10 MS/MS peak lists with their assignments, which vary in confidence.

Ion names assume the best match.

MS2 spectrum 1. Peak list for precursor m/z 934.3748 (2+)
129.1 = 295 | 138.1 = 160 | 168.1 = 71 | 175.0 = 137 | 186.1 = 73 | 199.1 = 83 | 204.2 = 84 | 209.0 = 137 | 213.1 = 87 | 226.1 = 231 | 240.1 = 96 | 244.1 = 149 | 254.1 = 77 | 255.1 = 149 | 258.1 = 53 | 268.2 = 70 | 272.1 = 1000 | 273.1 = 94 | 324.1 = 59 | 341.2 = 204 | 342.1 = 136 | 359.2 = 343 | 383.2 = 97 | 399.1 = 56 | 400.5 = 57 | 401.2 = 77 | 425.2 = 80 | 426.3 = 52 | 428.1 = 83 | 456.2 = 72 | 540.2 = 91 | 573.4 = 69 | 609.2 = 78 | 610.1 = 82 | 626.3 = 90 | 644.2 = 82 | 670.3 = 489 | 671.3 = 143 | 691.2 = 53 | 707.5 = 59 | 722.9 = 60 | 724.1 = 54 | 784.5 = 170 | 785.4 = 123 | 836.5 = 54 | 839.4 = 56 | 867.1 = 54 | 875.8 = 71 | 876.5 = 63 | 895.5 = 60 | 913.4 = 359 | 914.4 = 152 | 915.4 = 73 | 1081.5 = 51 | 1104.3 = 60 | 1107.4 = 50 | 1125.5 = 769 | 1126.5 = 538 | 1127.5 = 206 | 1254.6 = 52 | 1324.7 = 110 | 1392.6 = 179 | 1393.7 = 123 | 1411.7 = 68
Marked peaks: no assignments
Peptide: not identified

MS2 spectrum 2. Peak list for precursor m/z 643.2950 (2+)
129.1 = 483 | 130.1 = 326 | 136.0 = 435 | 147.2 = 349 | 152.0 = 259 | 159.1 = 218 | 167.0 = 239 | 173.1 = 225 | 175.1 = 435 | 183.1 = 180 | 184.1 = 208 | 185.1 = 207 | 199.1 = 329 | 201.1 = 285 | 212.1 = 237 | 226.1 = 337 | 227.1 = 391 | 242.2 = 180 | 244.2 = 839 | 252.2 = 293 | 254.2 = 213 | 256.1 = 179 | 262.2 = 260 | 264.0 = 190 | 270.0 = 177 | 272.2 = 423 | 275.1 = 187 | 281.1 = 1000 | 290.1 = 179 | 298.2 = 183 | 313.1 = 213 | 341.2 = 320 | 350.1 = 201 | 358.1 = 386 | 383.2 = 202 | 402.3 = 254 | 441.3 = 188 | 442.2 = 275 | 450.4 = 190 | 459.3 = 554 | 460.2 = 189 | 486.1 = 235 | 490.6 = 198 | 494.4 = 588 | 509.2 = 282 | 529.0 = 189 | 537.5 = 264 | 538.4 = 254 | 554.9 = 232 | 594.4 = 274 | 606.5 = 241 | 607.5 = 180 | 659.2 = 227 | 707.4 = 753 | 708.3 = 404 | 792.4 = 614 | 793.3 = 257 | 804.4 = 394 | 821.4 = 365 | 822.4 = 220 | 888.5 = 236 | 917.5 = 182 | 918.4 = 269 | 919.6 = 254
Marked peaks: 147.2 = y1 +K, 244.2 = y2 +P, 358.1 = y3 +N, 459.3 = y4 +T, 707.4 = y6 +TF, 821.4 = y7 +N, 918.4 = y8 +P, 201.1 = b2 +IS, 129.1 = y1-18, 226.1 = y2-18, 441.3 = y4-18, 494.4 = y9-98(2+), 183.1 = b2-18, 350.1 = b3-18, 173.1 = a2, 594.4 = prec-98(2+), 460.2 = y4 isotope, 708.3 = y6 isotope, 822.4 = y7 isotope
Peptide: ISS[+79.9663]PNTFTNPK
Posterior probability: 90%
Runners-up: IS[+79.9663]SPNTFTNPK - 10%
Localization is not certain.
Chemical formula: C53H85N14O21P | Calculated monoisotopic mass: 1284.5751 Da | Error: +0.2 ppm | Bonds covered: 8 of 10 | Order not shown by the fragments: I1-S2, T6-F7

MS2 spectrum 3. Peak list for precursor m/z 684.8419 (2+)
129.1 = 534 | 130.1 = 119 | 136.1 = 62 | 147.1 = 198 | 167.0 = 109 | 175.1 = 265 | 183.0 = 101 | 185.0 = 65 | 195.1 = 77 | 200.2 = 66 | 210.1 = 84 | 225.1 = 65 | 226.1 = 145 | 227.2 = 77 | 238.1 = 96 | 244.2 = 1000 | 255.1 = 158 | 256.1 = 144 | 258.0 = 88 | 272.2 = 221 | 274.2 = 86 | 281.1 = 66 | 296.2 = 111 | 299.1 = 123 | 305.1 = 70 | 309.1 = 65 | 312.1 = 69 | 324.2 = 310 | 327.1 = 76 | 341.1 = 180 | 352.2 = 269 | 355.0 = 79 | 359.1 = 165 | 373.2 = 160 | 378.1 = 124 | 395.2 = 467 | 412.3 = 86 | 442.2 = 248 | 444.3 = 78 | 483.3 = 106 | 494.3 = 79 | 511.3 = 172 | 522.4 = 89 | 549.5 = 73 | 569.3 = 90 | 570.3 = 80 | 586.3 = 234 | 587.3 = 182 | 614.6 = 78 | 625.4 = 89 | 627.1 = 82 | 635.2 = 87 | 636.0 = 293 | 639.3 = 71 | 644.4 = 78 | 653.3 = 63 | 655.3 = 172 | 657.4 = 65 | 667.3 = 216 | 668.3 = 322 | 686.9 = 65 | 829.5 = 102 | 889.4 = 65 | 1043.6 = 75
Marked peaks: no assignments
Peptide: unassigned

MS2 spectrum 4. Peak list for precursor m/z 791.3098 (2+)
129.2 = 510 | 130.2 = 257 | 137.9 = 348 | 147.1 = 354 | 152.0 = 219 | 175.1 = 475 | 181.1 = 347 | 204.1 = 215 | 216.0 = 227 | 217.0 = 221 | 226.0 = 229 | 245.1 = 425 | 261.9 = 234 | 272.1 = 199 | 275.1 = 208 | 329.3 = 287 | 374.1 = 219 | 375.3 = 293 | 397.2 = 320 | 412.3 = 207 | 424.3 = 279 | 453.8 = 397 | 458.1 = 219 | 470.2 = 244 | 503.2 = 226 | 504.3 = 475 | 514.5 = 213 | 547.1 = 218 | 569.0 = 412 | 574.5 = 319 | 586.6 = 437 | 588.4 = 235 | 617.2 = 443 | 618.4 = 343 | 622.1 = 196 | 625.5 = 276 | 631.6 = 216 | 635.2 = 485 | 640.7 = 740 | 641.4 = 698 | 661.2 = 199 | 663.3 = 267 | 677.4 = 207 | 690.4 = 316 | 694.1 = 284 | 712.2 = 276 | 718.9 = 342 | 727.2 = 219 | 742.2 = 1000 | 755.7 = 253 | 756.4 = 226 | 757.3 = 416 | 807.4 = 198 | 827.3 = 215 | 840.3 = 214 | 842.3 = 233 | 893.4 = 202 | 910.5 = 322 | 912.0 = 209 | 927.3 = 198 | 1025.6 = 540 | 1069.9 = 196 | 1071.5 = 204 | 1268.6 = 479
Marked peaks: 175.1 = y1 +R, 375.3 = y3 +LS, 504.3 = y4 +E, 712.2 = y6 +AH, 216.0 = b2 +SQ, 574.5 = b5 +DQD, 910.5 = y8-98, 1025.6 = y9-98, 1268.6 = y11-98, 842.3 = a7, 742.2 = prec-98(2+)
Peptide: SQDQDS[+79.9663]EAHELSR
Posterior probability: 98%
Runners-up: none in contention
Chemical formula: C58H93N20O30P | Calculated monoisotopic mass: 1580.6104 Da | Error: -3.4 ppm | Bonds covered: 6 of 12 | Order not shown by the fragments: S1-Q2, D3-D5, S6-E7, A8-H9, L11-S12

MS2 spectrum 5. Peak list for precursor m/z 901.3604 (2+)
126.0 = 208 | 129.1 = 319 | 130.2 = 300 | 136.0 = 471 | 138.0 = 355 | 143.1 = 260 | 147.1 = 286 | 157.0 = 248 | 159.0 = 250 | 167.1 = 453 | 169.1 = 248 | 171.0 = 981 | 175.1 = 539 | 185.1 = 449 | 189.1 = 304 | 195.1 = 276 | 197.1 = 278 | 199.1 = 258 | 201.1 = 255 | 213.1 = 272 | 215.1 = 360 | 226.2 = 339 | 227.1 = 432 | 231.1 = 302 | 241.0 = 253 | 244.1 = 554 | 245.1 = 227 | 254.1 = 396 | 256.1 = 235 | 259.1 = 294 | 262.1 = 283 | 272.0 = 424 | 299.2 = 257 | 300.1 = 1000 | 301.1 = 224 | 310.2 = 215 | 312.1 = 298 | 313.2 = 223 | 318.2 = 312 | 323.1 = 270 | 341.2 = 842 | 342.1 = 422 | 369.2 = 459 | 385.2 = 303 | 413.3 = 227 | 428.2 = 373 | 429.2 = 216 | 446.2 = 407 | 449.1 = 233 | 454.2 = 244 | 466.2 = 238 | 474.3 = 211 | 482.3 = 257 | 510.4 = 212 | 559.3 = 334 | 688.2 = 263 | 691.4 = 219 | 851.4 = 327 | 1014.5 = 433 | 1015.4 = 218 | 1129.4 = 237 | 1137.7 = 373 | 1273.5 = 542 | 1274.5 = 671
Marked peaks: 175.1 = y1 +R, 189.1 = b2 +ST, 318.2 = b3 +E, 157.0 = y1-18, 244.1 = y2-98, 446.2 = y4-98, 559.3 = y5-98, 688.2 = y6-98, 851.4 = y7-98, 1014.5 = y8-98, 1129.4 = y9-98, 1273.5 = y11-98, 171.0 = b2-18, 300.1 = b3-18, 413.3 = b4-18, 136.0 = imm. Y, 1015.4 = y8-98 isotope
Peptide: STELGSDYYELSDS[+79.9663]R
Posterior probability: 90%
Runners-up: STELGSDYYELS[+79.9663]DSR - 5%
Localization is not certain.
Chemical formula: C72H109N18O34P | Calculated monoisotopic mass: 1800.7091 Da | Error: -1.6 ppm | Bonds covered: 3 of 14 | Order not shown by the fragments: S1-T2, L4-S14

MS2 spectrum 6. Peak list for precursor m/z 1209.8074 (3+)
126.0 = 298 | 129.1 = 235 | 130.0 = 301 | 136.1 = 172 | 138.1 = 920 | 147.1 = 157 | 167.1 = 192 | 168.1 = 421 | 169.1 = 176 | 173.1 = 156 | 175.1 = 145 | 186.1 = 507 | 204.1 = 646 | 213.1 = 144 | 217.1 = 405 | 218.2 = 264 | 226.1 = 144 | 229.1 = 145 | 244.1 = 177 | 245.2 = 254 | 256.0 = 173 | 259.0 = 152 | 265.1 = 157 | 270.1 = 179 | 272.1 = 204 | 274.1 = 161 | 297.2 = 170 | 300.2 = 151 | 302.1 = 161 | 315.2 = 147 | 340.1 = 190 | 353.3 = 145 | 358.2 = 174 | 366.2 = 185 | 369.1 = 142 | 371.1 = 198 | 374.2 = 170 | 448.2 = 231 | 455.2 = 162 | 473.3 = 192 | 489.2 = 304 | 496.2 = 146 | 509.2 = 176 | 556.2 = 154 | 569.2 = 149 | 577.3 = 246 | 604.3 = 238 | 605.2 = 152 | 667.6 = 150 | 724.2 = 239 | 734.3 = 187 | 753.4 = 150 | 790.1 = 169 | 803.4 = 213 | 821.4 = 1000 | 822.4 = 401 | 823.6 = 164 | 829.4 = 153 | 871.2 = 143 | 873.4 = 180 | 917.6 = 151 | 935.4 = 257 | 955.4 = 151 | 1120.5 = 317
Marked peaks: no assignments
Peptide: no peptide assigned

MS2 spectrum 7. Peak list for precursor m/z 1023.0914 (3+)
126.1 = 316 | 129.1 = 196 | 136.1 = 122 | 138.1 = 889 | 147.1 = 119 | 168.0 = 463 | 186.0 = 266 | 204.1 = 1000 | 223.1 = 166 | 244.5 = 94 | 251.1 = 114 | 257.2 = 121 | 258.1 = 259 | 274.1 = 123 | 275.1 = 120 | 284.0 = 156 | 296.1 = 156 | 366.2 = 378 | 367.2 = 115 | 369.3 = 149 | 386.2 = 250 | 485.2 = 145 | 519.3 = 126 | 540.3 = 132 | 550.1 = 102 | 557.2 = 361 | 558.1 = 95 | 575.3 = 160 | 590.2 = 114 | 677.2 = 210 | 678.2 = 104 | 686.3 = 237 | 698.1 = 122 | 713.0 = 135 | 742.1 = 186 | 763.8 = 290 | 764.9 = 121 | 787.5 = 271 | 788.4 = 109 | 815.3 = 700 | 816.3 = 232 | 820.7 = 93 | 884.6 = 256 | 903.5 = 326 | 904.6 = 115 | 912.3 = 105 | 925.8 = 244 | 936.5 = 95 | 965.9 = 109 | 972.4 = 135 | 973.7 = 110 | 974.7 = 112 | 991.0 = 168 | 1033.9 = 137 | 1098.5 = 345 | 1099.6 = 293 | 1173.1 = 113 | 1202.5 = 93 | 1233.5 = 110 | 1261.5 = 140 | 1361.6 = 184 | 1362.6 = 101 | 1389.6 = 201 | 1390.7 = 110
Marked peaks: 147.1 = y1 +K, 138.1 = y2(2+) +Q, 519.3 = y4 +DE, 590.2 = y5 +A, 677.2 = y6 +S, 903.5 = y8 +PE, 557.2 = b7, 686.3 = b8 +E, 815.3 = b9 +E, 912.3 = b10 +P, 485.2 = b11(2+) +G, 1098.5 = b12 +E, 1261.5 = b13 +Y, 1389.6 = b14 +Q, 763.8 = b15(2+) +H, 820.7 = b16(2+) +I, 884.6 = b17(2+) +Q, 974.7 = b27(3+), 257.2 = y2-18, 258.1 = y2-17, 386.2 = y3-18, 972.4 = y9-98, 1202.5 = y11-98, 936.5 = y16-98(2+), 540.3 = b7-17, 1033.9 = b20-98(2+), 186.0 = a2, 1233.5 = a13, 129.1 = a1 or y1-18, 136.1 = imm. Y, 558.1 = b7 isotope, 678.2 = y6 isotope, 816.3 = b9 isotope, 904.6 = y8 isotope, 1099.6 = b12 isotope, 1390.7 = b14 isotope
Peptide: RGGGGGDEEPGEYQHIQTES[+79.9663]PESADEQK
Posterior probability: 60%
Runners-up: RGGGGGDEEPGEYQHIQT[+79.9663]ESPESADEQK - 40%
Localization is not certain.

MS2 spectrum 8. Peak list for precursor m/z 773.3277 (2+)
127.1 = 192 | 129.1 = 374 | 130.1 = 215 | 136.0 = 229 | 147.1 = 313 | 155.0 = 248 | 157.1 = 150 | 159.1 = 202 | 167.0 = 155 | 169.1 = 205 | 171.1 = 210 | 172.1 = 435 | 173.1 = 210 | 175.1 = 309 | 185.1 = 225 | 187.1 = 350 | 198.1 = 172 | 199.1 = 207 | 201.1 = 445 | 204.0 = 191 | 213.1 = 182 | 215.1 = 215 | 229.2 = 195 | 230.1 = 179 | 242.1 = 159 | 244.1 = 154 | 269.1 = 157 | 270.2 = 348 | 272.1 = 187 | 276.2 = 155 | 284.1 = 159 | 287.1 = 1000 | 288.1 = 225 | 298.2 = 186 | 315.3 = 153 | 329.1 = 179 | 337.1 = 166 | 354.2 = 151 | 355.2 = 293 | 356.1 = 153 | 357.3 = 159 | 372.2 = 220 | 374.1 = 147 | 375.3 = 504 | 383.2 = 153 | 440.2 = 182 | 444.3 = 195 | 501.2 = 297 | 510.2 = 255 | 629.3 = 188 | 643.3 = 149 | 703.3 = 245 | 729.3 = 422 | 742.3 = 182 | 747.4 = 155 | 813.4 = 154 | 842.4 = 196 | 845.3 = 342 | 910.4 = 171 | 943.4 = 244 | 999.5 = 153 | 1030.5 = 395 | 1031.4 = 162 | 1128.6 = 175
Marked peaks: 147.1 = y1 +K, 375.3 = y3 +PM, 643.3 = y5 +TS[+79.9663], 845.3 = y7 +SD, 172.1 = b2 +GN, 287.1 = b3 +D, 129.1 = y1-18, 444.3 = y4-98, 747.4 = y7-98, 155.0 = b2-17, 269.1 = b3-18, 383.2 = b4-17, 372.2 = a4
Peptide: GNDLSTISDTS[+79.9663]PMK
Posterior probability: 90%
Runners-up: GNDLSTISDT[+79.9663]SPMK - 5%
Localization is not certain.
Chemical formula: C59H101N16O28PS | Calculated monoisotopic mass: 1544.6430 Da | Error: -1.4 ppm | Bonds covered: 6 of 13 | Order not shown by the fragments: G1-N2, L4-I7, S8-D9, T10-S11, P12-M13

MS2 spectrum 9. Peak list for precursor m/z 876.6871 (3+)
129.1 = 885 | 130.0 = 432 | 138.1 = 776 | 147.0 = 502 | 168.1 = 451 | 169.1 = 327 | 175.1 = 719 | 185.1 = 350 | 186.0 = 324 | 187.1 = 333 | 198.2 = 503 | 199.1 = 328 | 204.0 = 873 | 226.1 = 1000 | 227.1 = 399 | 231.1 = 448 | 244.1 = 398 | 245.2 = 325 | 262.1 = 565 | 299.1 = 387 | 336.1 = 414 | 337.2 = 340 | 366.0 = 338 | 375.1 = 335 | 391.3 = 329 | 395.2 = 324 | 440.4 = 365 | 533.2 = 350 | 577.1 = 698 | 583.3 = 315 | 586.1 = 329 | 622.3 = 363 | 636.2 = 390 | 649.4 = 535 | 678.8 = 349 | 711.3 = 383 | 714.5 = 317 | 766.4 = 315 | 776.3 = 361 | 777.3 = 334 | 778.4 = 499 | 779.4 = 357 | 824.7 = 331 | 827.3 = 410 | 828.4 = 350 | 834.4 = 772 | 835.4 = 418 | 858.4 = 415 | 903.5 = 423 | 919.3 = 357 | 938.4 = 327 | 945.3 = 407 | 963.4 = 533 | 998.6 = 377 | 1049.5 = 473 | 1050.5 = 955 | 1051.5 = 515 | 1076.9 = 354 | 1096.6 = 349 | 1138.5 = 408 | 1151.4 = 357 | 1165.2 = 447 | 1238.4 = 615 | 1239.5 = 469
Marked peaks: 175.1 = y1 +R, 262.1 = y2 +S, 391.3 = y3 +E, 577.1 = y4 +W, 834.4 = y7 +GSI, 963.4 = y8 +E, 1050.5 = y9 +S, 1151.4 = y10 +T, 1238.4 = y11 +S, 1165.2 = b11, 336.1 = b3-98, 835.4 = y7 isotope, 1051.5 = y9 isotope, 1239.5 = y11 isotope
Peptide: S[+79.9663]HETNASGGDEPQSTSEGSIWESR
Posterior probability: 80%
Runners-up: SHET[+79.9663]NASGGDEPQSTSEGSIWESR - 15%; SHETNAS[+79.9663]GGDEPQSTSEGSIWESR - 5%
Localization is not certain.

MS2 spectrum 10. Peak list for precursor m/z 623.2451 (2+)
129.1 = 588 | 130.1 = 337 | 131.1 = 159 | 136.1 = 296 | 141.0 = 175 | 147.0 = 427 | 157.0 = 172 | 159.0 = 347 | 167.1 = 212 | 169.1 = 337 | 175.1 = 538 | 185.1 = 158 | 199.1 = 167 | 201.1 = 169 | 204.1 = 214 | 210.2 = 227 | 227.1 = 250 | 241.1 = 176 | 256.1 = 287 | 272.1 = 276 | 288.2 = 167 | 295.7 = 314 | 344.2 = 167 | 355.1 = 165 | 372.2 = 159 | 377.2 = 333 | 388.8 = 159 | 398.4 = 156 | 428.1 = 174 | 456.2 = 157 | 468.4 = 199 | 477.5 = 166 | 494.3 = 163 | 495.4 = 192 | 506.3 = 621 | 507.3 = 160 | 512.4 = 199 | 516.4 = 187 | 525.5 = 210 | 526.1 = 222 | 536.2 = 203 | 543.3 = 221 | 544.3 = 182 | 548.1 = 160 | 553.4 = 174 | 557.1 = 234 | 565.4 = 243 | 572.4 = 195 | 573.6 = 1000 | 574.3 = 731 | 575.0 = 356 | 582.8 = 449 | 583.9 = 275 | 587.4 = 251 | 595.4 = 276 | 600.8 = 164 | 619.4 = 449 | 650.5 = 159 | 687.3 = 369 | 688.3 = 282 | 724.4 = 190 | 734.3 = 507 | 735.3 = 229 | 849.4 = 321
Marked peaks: 175.1 = y1 +R, 377.2 = y3 +AM, 506.3 = y4 +E, 619.4 = y5 +I, 734.3 = y6 +D, 849.4 = y7 +D, 159.0 = b2 +AS, 141.0 = b2-18, 574.3 = prec-98(2+), 507.3 = y4 isotope, 735.3 = y6 isotope
Peptide: ASS[+79.9663]ADDIEAMR
Posterior probability: 90%
Runners-up: AS[+79.9663]SADDIEAMR - 5%
Localization is not certain.
Chemical formula: C45H77N14O23PS | Calculated monoisotopic mass: 1244.4744 Da | Error: +1.0 ppm | Bonds covered: 7 of 10 | Order not shown by the fragments: A1-S2, S3-A4, A9-M10

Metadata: This one is from Mus musculus. These spectra were measured on Orbitrap Fusion Lumos. Low-resolution MS/MS; allow 0.5 m/z on fragment masses.